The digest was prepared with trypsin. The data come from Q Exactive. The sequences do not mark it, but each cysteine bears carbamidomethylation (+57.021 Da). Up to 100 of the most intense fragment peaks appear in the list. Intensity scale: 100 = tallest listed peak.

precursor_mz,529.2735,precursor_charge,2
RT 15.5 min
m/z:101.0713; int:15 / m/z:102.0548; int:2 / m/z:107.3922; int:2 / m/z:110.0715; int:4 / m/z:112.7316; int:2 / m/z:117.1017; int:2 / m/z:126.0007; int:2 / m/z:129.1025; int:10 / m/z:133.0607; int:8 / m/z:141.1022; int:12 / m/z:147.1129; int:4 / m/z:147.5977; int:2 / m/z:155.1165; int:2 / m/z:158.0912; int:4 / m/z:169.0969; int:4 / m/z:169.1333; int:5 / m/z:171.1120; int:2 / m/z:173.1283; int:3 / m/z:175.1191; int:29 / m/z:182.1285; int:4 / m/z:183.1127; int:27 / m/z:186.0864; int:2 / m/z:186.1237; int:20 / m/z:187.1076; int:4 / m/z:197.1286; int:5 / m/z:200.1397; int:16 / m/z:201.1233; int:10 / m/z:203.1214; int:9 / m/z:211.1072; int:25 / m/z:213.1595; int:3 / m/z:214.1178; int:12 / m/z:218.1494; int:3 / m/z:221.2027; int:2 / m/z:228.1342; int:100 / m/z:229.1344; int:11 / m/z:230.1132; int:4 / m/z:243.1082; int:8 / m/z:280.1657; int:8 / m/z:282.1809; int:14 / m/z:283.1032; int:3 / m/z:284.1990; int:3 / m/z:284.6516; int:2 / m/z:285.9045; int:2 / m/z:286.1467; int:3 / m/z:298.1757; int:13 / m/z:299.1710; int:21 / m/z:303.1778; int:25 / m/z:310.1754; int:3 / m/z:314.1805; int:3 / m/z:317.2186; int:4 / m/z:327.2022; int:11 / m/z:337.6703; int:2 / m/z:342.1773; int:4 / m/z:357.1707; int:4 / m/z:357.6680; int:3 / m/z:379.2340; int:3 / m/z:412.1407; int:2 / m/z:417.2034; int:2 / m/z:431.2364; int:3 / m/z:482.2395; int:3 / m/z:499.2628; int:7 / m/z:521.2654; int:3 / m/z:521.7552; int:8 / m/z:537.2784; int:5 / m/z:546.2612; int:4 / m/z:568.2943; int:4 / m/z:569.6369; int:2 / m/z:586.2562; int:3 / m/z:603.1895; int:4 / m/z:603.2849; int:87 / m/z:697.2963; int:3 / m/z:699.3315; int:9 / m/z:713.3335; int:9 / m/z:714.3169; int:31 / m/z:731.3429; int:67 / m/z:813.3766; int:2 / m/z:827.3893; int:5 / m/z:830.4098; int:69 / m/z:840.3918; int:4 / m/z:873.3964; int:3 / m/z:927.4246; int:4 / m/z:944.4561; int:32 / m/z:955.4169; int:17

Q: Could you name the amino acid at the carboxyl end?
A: R (arginine).

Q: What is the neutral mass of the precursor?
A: Evaluating 2 × (m/z − 1.00728) gives 1056.532 Da.

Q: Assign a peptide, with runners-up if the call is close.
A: INVQGNEQR
Estimated probability: 99%

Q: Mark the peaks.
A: 175.1191 y1 +R; 303.1778 y2 +Q; 546.2612 y4 +NE; 603.2849 y5 +G; 731.3429 y6 +Q; 830.4098 y7 +V; 944.4561 y8 +N; 228.1342 b2 +IN; 327.2022 b3 +V; 158.0912 y1-17; 586.2562 y5-17; 713.3335 y6-18; 714.3169 y6-17; 357.1707 y6-18^2; 927.4246 y8-17; 211.1072 b2-17; 310.1754 b3-17; 200.1397 a2; 186.0864 int(QG); 186.1237 int(NV-28); 214.1178 int(NV); 342.1773 int(NVQ); 101.0713 Q immonium; 102.0548 E immonium

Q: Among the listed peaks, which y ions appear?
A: y1, y2, y4, y5, y6, y7 and y8.

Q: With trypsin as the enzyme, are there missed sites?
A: None.

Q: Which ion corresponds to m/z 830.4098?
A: What appears at m/z 830.4098 is y7, namely the last 7 residues (VQGNEQR), charge 1+.